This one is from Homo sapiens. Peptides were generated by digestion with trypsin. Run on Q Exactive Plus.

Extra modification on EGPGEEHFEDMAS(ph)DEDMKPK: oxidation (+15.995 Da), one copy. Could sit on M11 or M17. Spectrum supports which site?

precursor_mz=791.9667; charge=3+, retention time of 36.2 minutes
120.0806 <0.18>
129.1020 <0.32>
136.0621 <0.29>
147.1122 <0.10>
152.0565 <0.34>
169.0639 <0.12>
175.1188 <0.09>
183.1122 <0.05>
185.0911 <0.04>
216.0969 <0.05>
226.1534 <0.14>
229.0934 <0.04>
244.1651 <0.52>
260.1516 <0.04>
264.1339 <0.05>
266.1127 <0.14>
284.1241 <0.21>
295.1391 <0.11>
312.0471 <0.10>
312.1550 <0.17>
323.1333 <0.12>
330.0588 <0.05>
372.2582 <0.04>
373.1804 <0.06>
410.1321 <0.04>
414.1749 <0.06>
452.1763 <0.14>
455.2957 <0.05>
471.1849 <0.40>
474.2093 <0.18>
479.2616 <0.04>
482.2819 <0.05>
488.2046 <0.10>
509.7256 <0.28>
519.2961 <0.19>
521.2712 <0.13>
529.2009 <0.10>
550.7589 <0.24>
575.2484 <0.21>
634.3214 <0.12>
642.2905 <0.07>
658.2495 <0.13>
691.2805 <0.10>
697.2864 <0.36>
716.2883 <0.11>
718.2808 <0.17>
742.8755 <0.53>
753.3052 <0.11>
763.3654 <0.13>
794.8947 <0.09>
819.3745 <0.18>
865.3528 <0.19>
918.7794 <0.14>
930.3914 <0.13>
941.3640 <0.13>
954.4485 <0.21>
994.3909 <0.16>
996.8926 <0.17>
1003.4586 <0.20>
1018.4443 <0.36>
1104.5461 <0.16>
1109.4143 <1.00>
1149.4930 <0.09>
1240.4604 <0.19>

M17 is the modified position, so the peptide reads EGPGEEHFEDMAS(ph)DEDM(ox)KPK. The assignment to M17 agrees with y4+ at 519.2961, y5+ at 634.3214 and y6+ at 763.3654, while the assignment to M11 does not.

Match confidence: 99%
Annotation: 147.1122 is y1+, 244.1651 is y2+, 372.2582 is y3+, 519.2961 is y4+, 260.1516 is y4++, 634.3214 is y5+, 763.3654 is y6+, 284.1241 is b3+, 129.1020 is y1-H2O+, 226.1534 is y2-H2O+, 455.2957 is y4-CH4SO+, 373.1804 is y6-H2O++, 474.2093 is y8-H3PO4++, 1018.4443 is y9-H3PO4+, 509.7256 is y9-H3PO4++, 1149.4930 is y10-H3PO4+, 575.2484 is y10-H3PO4++, 697.2864 is y12-H3PO4++, 996.8926 is y17-H3PO4++, 266.1127 is b3-H2O+, 323.1333 is b4-H2O+, 452.1763 is b5-H2O+, 718.2808 is b7-H2O+, 865.3528 is b8-H2O+, 994.3909 is b9-H2O+, 1109.4143 is b10-H2O+, 1240.4604 is b11-H2O+, 414.1749 is internal-EHF, 529.2009 is internal-HFED, 120.0806 is immonium F